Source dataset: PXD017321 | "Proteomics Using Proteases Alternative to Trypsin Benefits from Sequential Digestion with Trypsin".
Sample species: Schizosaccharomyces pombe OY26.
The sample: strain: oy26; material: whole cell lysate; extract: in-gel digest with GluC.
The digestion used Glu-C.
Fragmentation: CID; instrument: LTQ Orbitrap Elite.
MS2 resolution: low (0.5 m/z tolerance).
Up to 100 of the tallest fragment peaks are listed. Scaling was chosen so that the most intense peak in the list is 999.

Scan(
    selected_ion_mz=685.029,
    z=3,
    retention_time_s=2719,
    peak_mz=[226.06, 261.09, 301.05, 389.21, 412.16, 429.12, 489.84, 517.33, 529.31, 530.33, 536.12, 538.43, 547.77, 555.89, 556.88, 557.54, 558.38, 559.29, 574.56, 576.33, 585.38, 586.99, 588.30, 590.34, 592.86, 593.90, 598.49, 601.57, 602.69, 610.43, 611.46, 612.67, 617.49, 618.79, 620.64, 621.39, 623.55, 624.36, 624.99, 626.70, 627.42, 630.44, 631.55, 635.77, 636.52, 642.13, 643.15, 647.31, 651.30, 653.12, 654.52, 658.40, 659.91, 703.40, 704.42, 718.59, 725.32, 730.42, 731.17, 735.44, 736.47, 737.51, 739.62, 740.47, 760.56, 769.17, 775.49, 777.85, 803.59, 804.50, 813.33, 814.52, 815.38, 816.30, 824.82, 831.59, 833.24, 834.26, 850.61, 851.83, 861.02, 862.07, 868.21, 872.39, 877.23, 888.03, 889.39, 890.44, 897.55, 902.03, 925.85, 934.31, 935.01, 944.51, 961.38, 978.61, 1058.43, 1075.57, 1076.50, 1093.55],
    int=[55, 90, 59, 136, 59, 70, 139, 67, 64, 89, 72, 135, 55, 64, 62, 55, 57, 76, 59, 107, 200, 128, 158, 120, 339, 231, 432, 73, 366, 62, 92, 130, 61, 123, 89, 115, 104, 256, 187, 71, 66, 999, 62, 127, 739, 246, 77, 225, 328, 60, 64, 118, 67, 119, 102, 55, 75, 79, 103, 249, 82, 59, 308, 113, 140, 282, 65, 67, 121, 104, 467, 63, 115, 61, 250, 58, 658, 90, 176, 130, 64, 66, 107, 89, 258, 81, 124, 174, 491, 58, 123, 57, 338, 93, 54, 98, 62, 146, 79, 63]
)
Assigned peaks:
y2 +LE 261.09
y3 +K 389.21
y4 +K 517.33
y5 +A 588.30
y6 +F 735.44
y7 +D 850.61
y8 +K 978.61
y8²⁺ 489.84
y9 +D 1093.55
y10²⁺ +Q 611.46
y12²⁺ +KQ 739.62
y13²⁺ +F 813.33
y14²⁺ +K 877.23
y15³⁺ +D 623.55
y16³⁺ +A 647.31
b3 +NAD 301.05
b4 +K 429.12
b5 +F 576.33
b9 1075.57
b10²⁺ +K 602.69
b11²⁺ +D 659.91
b13²⁺ +FA 769.17
b14²⁺ +K 833.24
b15³⁺ +K 598.49
b4-NH3 412.16
b5-H2O 558.38
b5-NH3 559.29
b7-NH3 815.38
b9²⁺ or y9-H2O²⁺ 538.43
y6 iso1 736.47
b7-NH3 iso1 816.30
b9 iso1 1076.50
Top hit: NADKFKQQDKDFAKKLE
Probability correct: 99%
Modified residues: none; Calculated monoisotopic mass: 2052.0640 Da; Share of listed intensity explained: 37%; Bonds covered: 14 of 16; Protein: Ribosome-associated molecular chaperone sks2 (sks2, Q10284); Measured neutral mass: 2052.065 Da